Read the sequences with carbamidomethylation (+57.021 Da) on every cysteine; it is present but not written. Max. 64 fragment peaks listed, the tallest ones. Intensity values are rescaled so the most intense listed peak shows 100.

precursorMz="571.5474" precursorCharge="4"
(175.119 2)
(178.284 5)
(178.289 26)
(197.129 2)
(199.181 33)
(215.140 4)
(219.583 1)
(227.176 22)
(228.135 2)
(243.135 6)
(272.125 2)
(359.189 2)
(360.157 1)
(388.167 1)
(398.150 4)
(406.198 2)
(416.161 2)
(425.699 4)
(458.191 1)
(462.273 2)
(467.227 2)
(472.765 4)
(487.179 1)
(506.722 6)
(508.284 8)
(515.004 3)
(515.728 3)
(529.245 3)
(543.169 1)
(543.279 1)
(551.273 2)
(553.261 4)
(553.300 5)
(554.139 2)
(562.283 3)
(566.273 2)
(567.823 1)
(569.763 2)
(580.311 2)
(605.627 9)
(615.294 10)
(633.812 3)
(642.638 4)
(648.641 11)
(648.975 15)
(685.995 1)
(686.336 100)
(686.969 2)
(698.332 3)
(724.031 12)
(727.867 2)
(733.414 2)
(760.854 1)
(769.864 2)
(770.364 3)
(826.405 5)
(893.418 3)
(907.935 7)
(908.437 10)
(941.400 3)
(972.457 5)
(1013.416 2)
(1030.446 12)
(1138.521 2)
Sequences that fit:
  LLLEYLE[Methyl]EKYEEHLYER (confidence 80%)
  LLLEYLEE[Methyl]KYEEHLYER (confidence 5%)
The site of the modification is ambiguous.
Protein: Glutathione S-transferase class-mu 26 kDa isozyme (P08515)
Protein's organism: Schistosoma japonicum
Labelled peaks, taking the likeliest candidate:
y1: 175.119
a2: 199.181
LE-CO internal: 215.140
b2: 227.176
LE internal: 243.135
y5(2+): 359.189
LEY internal: 406.198
y3: 467.227
y15(4+): 515.004
y16(4+): 543.279
y12(3+): 551.273
y8(2+): 569.763
y4: 580.311
y13(3+): 605.627
y9(2+): 633.812
y14(3+): 648.641
y14(3+) 13C: 648.975
y15(3+): 686.336
y10(2+): 698.332
y16(3+): 724.031
y11-H2O(2+): 760.854
y11(2+): 769.864
y11(2+) 13C: 770.364
y12(2+): 826.405
y13(2+): 907.935
y13(2+) 13C: 908.437
y14(2+): 972.457
y8: 1138.521

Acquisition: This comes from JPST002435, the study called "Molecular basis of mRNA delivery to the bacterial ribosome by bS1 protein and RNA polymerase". Sample: Escherichia coli. Experimental condition: fraction: peptide SEC fraction 8. Proteolysis was carried out with trypsin. Instrument = Orbitrap Fusion Lumos; fragmentation = HCD.